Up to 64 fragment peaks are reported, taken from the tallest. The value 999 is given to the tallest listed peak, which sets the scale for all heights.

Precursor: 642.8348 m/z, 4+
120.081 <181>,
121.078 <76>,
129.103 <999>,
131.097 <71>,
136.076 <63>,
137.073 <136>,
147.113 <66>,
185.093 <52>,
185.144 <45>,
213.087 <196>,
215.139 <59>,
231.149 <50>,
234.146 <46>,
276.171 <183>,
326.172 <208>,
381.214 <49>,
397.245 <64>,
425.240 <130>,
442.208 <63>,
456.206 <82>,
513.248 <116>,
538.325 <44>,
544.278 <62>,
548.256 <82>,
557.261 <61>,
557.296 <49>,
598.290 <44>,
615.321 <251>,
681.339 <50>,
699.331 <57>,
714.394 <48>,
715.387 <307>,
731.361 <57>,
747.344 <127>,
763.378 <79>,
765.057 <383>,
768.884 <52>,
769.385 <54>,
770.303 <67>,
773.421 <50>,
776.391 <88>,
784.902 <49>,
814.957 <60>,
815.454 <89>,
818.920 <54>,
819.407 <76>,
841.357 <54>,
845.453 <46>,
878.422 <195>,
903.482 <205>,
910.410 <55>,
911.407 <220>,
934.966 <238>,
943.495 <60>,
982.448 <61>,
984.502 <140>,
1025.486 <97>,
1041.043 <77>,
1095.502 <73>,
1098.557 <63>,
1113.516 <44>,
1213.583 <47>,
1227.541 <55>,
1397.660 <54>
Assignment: FKPDLVITEKGLSDLAC[Carbamidomethyl]HYFSK, probability 0.99
Modifications: carbamidomethylation on C17; Precursor error: +0.3 ppm; Intensity explained: 52%; Bond coverage: 15 of 21; Organism: Arabidopsis thaliana
Peak assignments: 120.081 imm F; 129.103 y1-H2O; 136.076 imm Y; 147.113 y1; 234.146 y2; 276.171 b2; 326.172 internal PDL; 381.214 y3; 425.240 internal PDLV; 513.248 y8++; 538.325 internal PDLVI; 544.278 y4; 681.339 y5; 699.331 y12++; 763.378 y13++; 765.057 y20+++; 878.422 y15++; 934.966 y16++; 984.502 y17++; 1025.486 y8; 1041.043 y18++; 1098.557 y19++; 1227.541 y10; 1397.660 y12

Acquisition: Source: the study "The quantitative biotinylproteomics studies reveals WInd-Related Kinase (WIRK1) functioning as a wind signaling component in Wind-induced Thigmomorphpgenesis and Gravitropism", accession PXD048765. Sample origin: Arabidopsis thaliana. Experimental condition: material: aerial parts; treatment: wind 4 m/s for 5 min; genotype: MKK1-TurboID transgenic. MS used: Orbitrap Fusion Lumos.